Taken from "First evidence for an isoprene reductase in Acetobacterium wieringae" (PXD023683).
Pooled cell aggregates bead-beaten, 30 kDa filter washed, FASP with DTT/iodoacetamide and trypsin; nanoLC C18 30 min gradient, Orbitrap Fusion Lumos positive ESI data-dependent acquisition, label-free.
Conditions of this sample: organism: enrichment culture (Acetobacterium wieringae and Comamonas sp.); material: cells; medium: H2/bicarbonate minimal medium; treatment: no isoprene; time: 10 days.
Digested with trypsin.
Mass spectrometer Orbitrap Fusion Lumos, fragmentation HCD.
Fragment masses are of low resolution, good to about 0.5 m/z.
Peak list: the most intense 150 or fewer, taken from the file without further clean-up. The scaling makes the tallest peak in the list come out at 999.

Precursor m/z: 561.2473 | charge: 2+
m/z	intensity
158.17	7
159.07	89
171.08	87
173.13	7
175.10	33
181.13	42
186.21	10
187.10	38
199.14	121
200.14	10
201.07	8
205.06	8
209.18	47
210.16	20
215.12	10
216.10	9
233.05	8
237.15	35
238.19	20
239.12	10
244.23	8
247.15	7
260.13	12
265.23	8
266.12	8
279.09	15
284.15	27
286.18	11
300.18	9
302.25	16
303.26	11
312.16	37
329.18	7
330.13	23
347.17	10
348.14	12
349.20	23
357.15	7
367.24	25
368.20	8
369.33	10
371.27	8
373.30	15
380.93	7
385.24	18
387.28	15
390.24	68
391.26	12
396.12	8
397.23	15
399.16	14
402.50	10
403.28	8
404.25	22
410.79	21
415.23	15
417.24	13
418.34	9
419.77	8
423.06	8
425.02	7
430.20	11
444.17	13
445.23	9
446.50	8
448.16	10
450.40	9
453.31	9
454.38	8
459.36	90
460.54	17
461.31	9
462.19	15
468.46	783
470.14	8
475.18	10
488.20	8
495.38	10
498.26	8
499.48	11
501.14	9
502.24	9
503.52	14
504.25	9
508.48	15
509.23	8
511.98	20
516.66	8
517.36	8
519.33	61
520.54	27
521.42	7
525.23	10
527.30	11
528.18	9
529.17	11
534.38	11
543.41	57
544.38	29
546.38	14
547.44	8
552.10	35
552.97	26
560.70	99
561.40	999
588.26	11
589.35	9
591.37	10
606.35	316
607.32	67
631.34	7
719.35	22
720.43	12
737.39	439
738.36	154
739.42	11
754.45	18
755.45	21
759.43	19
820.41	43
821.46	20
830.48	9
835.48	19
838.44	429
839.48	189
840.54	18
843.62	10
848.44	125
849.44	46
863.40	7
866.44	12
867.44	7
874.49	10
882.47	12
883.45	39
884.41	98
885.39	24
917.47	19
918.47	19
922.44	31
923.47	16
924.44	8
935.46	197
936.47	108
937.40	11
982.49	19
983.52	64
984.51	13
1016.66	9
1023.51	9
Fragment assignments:
ion	m/z
a2	159.07
y1	175.10
b2	187.10
b3	284.15
b4-H2O	367.24
b4-H2O iso1	368.20
b4	385.24
y3	390.24
y3 iso1	391.26
y8-H2O(2+)	459.36
y8(2+)	468.46
y4	519.33
y5	606.35
y5 iso1	607.32
y6-H2O	719.35
y6-H2O iso1	720.43
y6	737.39
y6 iso1	738.36
y7-H2O	820.41
y7-H2O iso1	821.46
y7	838.44
y7 iso1	839.48
y8-H2O	917.47
y8	935.46
y8 iso1	936.47
Top candidate: DAPTMSESQR - very strong
PTMs: none
Molecular formula: C43H72N14O19S
Calculated monoisotopic mass: 1120.4819 Da
Mass error: -1.6 ppm
Backbone bonds with an ion: 7 of 9
Stretches of unproven order: D1-A2, S8-Q9